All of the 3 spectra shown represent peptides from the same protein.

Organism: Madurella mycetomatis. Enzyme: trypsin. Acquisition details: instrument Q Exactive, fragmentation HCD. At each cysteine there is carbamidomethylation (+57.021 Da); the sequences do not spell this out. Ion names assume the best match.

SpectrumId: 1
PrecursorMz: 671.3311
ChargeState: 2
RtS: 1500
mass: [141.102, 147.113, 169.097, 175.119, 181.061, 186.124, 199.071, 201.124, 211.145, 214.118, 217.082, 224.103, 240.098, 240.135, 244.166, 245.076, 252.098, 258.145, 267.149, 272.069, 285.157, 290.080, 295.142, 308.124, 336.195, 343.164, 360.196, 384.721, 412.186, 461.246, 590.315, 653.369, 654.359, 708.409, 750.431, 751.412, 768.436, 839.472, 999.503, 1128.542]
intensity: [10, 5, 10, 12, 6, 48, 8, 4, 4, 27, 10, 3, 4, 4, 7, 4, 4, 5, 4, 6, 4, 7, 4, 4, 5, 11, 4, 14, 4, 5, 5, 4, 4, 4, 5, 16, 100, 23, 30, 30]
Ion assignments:
* 768.436 = y7
* 186.124 = a2
* 999.503 = y9
* 1128.542 = y10
* 214.118 = b2
* 839.472 = y8
* 751.412 = y7-NH3
* 384.721 = y7++
* 175.119 = y1
* 343.164 = b3
* 169.097 = internal AP
* 141.102 = internal AP-CO
* 290.080 = internal EC
* 272.069 = internal EC-H2O
* 750.431 = y7-H2O
* 336.195 = y6++
* 461.246 = y4
* 360.196 = y3
* 653.369 = y6-H2O
* 654.359 = y6-NH3
* 211.145 = internal PL
Candidates, best first:
#1 NVECAPPLTNAR [99%]

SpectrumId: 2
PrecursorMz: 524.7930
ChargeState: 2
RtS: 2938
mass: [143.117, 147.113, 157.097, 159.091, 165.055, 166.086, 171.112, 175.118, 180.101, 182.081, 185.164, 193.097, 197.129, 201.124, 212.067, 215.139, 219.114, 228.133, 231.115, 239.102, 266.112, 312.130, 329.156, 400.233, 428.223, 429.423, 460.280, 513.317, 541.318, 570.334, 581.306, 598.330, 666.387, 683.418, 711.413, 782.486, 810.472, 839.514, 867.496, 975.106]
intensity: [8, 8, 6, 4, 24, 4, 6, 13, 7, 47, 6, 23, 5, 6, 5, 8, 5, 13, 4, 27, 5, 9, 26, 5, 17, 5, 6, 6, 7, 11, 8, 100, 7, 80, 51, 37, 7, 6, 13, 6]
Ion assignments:
* 598.330 = b6
* 683.418 = a7
* 711.413 = b7
* 182.081 = y1
* 782.486 = a8
* 239.102 = y2
* 329.156 = b3
* 428.223 = b4
* 867.496 = b9
* 570.334 = a6
* 312.130 = b3-NH3
* 143.117 = internal IG-CO
* 581.306 = b6-NH3
* 810.472 = b8
* 157.097 = internal VG
* 171.112 = internal IG
Candidates, best first:
#1 RGDVIGIVGY [99%]

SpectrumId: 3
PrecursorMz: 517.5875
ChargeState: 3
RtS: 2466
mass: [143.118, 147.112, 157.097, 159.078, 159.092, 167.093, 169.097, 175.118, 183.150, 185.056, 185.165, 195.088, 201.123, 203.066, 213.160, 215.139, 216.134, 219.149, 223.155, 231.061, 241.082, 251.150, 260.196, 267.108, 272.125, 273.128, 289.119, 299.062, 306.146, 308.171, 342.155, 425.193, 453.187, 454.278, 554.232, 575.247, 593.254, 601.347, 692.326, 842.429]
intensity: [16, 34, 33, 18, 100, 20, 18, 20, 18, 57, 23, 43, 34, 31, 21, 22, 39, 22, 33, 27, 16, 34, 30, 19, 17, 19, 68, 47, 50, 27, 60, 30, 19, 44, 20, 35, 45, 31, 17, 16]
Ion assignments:
* 342.155 = internal FGH
* 593.254 = b5
* 454.278 = y4
* 575.247 = b5-H2O
* 147.112 = y1
* 203.066 = a2
* 601.347 = y5
* 260.196 = y2
* 308.171 = internal GHL
* 231.061 = b2
* 692.326 = b6
Candidates, best first:
#1 DDSKFVEEFGHLK [99%]

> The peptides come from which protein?
Lysine--tRNA ligase (MMYC01_200066, A0A150ASN7).

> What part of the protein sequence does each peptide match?
DDSKFVEEFGHLK (105-117), RGDVIGIVGY (186-195), NVECAPPLTNAR (446-457).

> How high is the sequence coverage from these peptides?
Coverage: 35 of 616 residues, 6%.